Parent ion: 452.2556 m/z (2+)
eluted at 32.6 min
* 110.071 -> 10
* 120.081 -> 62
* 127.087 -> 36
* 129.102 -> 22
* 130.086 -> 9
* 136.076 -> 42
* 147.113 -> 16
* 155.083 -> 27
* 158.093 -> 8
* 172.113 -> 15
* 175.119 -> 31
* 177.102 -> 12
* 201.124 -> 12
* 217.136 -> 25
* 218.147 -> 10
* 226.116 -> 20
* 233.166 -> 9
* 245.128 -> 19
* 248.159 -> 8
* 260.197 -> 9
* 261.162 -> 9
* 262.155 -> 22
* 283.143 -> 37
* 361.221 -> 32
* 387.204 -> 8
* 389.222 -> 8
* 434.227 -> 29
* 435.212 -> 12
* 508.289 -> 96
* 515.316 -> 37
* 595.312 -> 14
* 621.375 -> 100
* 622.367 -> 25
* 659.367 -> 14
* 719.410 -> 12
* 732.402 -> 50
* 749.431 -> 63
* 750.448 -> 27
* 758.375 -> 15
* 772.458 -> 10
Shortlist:
- GPQLFVSR (0.99)
Modifications: none
Precursor neutral mass: 902.497 Da
Peak labels:
  120.081 F immonium
  127.087 a2
  155.083 b2
  158.093 y1-NH3
  175.119 y1
  233.166 internal LF-CO
  245.128 y2-NH3
  261.162 internal LF
  262.155 y2
  283.143 b3
  361.221 y3
  389.222 internal QLF
  508.289 y4
  621.375 y5
  732.402 y6-NH3
  749.431 y6

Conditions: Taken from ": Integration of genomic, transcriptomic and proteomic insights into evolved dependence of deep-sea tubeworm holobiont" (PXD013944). Sample conditions: organism: Paraescarpia echinospica with endosymbiont; material: trophosome; setting: deep-sea cold seep. The peptides come from proteins digested with trypsin. The data come from LTQ Orbitrap.